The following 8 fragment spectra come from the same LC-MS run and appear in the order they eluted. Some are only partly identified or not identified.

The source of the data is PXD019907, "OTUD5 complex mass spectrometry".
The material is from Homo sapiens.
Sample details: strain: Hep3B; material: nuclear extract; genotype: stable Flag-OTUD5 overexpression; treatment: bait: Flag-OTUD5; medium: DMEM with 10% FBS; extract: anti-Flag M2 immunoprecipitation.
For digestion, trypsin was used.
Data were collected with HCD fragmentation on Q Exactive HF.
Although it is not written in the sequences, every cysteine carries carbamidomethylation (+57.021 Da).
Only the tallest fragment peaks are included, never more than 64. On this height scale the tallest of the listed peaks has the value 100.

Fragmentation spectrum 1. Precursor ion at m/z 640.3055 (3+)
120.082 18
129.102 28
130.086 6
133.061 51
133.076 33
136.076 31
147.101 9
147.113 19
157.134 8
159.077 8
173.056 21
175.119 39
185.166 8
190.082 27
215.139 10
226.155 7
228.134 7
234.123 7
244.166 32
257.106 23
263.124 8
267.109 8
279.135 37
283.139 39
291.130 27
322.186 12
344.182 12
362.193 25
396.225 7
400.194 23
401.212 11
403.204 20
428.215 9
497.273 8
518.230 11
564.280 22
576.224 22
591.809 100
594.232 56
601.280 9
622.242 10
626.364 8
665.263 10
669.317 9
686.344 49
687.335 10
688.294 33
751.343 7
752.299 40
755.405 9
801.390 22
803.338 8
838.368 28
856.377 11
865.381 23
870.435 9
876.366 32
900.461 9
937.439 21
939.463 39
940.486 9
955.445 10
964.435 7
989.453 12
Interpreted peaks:
175.119 y1 +R
403.204 y3 +NN
518.230 y4 +D
665.263 y5 +M[Oxidation]
752.299 y6 +S
865.381 y7 +L
856.377 b8
955.445 b9 +V
688.294 y6-CH4SO
838.368 b8-H2O
937.439 b9-H2O
Interpretation: QTHVSDTSVVLSM[Oxidation]DNNR - very high
Modifications: oxidation on M13 | Theoretical neutral mass: 1917.8851 Da | Specificity: one end was not made by the enzyme

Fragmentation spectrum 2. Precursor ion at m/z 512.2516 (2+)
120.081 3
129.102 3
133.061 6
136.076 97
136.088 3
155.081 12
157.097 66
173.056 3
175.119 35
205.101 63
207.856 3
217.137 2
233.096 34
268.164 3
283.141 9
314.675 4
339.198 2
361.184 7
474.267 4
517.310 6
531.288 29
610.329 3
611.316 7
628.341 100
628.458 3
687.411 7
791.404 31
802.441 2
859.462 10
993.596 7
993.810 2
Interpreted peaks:
175.119 y1 +R
361.184 y3 +AD
474.267 y4 +I
531.288 y5 +G
628.341 y6 +P
314.675 y6^2
791.404 y7 +Y
233.096 b2 +TM
610.329 y6-H2O
611.316 y6-NH3
205.101 a2
155.081 int PG
268.164 int PGI
136.076 imm. Y
Interpretation: TMYPGIADR - very high
Modifications: none | Theoretical neutral mass: 1022.4855 Da | Specificity: one end was not made by the enzyme

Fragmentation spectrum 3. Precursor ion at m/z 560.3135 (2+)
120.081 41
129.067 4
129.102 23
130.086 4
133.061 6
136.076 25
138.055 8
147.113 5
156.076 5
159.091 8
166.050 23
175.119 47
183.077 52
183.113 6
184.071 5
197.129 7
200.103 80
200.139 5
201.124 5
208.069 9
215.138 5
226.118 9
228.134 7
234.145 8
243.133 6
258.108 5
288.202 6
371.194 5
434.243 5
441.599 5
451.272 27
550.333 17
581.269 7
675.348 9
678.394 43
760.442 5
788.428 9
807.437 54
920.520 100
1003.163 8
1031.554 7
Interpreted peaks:
175.119 y1 +R
288.202 y2 +I
550.333 y4 +VY
678.394 y5 +Q
807.437 y6 +E
920.520 y7 +L
200.103 b2 +AQ
434.243 y3-NH3
1031.554 y8-NH3
183.077 b2-NH3
200.139 int QV-CO
215.138 int LE-CO
228.134 int QV
243.133 int LE
258.108 int EQ
371.194 int QLE
136.076 imm. Y
Interpretation: AQLEQVYIR - very high
Modifications: none | Theoretical neutral mass: 1118.6084 Da | Specificity: one end was not made by the enzyme

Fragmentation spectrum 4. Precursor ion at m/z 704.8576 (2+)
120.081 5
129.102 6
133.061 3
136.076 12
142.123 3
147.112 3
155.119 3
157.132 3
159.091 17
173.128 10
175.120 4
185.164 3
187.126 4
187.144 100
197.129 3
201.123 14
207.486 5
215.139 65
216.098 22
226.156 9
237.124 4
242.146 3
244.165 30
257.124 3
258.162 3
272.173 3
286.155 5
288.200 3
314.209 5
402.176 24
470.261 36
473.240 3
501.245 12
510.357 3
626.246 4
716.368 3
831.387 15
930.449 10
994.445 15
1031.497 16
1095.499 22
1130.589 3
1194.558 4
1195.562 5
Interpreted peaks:
147.112 y1 +K
244.165 y2 +P
470.261 y4 +PE
716.368 y6 +M[Oxidation]V
831.387 y7 +D
994.445 y8 +Y
1095.499 y9 +T
1194.558 y10 +V
215.139 b2 +TL
314.209 b3 +V
129.102 y1-H2O
226.156 y2-H2O
930.449 y8-CH4SO
1031.497 y9-CH4SO
197.129 b2-H2O
187.144 a2
173.128 int VT-CO
201.123 int VT
136.076 imm. Y
1195.562 y10 isotope
Interpretation: TLVTYDM[Oxidation]VPEPK - very high
Modifications: oxidation on M7 | Theoretical neutral mass: 1407.6956 Da | Specificity: one end was not made by the enzyme

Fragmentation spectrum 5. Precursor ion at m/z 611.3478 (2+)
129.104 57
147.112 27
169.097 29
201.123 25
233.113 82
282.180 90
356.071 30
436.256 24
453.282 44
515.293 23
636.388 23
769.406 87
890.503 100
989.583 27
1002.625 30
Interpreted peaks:
233.113 y2 +VD
769.406 y8
453.282 b4
890.503 b9
989.583 b10 +V
436.256 b4-NH3
Interpretation: KNPLPPSVGVVD - high
Modifications: none | Theoretical neutral mass: 1220.6765 Da | Specificity: one end was not made by the enzyme

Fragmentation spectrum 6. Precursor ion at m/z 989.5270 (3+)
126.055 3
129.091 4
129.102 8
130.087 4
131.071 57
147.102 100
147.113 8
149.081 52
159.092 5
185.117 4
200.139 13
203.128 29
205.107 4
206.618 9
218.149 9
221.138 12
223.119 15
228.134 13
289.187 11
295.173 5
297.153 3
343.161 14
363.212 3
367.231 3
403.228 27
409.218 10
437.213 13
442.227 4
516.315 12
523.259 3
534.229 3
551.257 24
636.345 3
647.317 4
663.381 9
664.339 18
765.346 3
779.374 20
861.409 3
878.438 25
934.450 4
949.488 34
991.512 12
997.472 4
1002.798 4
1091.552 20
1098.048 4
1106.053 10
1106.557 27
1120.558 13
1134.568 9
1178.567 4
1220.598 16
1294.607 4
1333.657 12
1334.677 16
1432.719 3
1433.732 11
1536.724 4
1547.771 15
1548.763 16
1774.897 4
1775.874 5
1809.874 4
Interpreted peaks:
147.113 y1 +K
218.149 y2 +A
289.187 y3 +A
403.228 y4 +N
516.315 y5 +I
663.381 y6 +F
1091.552 y10
1220.598 y11 +E
1333.657 y12 +L
1432.719 y13 +V
129.102 y1-H2O
130.087 y1-NH3
200.139 y2-H2O
1433.732 y13 isotope
Interpretation: SRIQVRLGEHN[Deamidated]IEVLEGNEQFINAAK via the M+1 peak - moderate; SRIQ[Deamidated]VRLGEHNIEVLEGNEQFINAAK via the M+1 peak - very low; SRIQVRLGEHNIEVLEGNEQFINAAK via the M+2 peak - very low
A deamidated peptide is hard to tell from a heavier isotope of the unmodified one.

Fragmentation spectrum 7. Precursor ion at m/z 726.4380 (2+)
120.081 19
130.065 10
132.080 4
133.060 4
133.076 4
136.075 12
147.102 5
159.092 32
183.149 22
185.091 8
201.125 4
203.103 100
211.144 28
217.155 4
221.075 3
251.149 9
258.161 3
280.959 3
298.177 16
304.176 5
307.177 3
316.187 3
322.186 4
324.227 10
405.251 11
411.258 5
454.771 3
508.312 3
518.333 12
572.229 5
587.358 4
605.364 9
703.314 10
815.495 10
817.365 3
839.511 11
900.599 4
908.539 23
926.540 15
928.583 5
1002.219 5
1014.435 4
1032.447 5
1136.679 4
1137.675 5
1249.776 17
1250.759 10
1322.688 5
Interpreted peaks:
203.103 y2 +PS
316.187 y3 +L
251.149 b2 +HL
322.186 b3 +A
839.511 b8
926.540 b9 +S
1136.679 b11 +PL
1249.776 b12 +L
185.091 y2-H2O
298.177 y3-H2O
411.258 y4-H2O
508.312 y5-H2O
304.176 b3-H2O
908.539 b9-H2O
454.771 b9-H2O^2
183.149 int PL-CO
211.144 int PL
324.227 int PLL
405.251 int PPPL
518.333 int PPPLL
605.364 int PPPLLS
1137.675 b11 isotope
Interpretation: HLAPPPLLSPLLPS - high
Modifications: none | Theoretical neutral mass: 1450.8548 Da | Specificity: one end was not made by the enzyme

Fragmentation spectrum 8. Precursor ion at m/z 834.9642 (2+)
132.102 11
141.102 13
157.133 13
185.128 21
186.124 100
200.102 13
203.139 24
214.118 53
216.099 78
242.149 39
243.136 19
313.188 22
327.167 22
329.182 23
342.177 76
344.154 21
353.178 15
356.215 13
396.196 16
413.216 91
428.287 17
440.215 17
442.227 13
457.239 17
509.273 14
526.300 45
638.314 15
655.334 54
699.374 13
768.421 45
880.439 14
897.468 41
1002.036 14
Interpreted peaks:
132.102 y1 +L
203.139 y2 +A
214.118 b2 +NV
342.177 b3 +Q
413.216 b4 +A
526.300 b5 +L
655.334 b6 +E
768.421 b7 +I
897.468 b8 +E
185.128 y2-H2O
509.273 b5-NH3
638.314 b6-NH3
880.439 b8-NH3
186.124 a2
200.102 int QA
216.099 int QS
242.149 int LQ
243.136 int LE
313.188 int QAL
329.182 int LQS
344.154 int QSQ
356.215 int LEI
442.227 int QALE
457.239 int LQSQ
Interpretation: NVQALEIELQSQLAL - very high
Modifications: none | Theoretical neutral mass: 1667.9094 Da | Specificity: one end was not made by the enzyme